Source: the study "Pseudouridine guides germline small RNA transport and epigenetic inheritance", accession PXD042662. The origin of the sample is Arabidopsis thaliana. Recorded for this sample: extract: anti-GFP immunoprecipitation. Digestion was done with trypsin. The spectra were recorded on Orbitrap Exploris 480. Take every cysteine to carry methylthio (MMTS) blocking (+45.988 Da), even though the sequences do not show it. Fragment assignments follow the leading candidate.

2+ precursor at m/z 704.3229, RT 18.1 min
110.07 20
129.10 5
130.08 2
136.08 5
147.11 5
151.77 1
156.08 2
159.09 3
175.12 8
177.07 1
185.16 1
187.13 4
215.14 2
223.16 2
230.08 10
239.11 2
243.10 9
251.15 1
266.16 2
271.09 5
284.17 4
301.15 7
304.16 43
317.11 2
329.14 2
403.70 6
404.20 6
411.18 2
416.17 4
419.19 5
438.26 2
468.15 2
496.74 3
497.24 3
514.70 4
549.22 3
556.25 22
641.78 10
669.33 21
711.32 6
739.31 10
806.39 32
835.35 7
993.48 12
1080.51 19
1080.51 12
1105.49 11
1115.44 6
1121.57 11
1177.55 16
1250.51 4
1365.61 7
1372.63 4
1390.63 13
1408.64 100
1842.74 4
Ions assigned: {"175.12": "y1 +R", "304.16": "y2 +E", "419.19": "y3 +D", "556.25": "y4 +H", "669.33": "y5 +I", "806.39": "y6 +H", "403.70": "y6^2", "496.74": "y7^2 +W", "230.08": "b3 +GGD", "329.14": "b4 +V", "416.17": "b5 +S", "739.31": "b7 +WH", "301.15": "a4", "711.32": "a7", "411.18": "int SWH", "110.07": "Imm-H", "159.09": "Imm-W"}
Leading candidate: GGDVSWHIHDER 99%
Mods: none
Share of listed intensity explained: 39%
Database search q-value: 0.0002
Order not fixed by the main ion series: G1-D3